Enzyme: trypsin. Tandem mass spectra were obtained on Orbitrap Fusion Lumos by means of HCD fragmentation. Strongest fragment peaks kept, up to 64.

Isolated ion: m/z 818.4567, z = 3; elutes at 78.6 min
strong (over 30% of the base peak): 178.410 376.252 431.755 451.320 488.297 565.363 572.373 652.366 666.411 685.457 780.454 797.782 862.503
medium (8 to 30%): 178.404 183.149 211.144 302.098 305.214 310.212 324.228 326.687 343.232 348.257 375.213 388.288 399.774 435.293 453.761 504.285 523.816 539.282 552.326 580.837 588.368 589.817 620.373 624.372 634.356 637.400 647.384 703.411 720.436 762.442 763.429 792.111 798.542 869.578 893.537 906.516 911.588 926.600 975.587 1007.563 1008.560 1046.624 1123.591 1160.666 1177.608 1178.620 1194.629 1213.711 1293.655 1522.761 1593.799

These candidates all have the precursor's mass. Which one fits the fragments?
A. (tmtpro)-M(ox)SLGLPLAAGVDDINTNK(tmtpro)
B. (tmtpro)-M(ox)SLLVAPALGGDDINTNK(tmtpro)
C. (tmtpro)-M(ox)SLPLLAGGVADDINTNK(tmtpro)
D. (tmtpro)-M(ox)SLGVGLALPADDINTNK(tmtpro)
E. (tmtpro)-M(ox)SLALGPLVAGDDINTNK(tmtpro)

Result: C, (tmtpro)-M(ox)SLPLLAGGVADDINTNK(tmtpro).

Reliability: 99%
Identified fragments:
m/z 451.32: y1
m/z 565.36: y2
m/z 666.41: y3
m/z 780.45: y4
m/z 893.54: y5
m/z 1008.56: y6
m/z 1123.59: y7
m/z 1194.63: y8
m/z 539.28: b2
m/z 652.37: b3
m/z 862.50: b5
m/z 975.59: b6
m/z 1046.62: b7
m/z 1160.67: b9
m/z 762.44: y4-H2O
m/z 763.43: y4-NH3
m/z 1177.61: y8-NH3
m/z 588.37: b3-CH4SO
m/z 634.36: b3-H2O
m/z 911.59: b6-CH4SO
m/z 624.37: a3
m/z 302.10: internal-ADD
m/z 324.23: internal-LPL
m/z 305.21: intact tag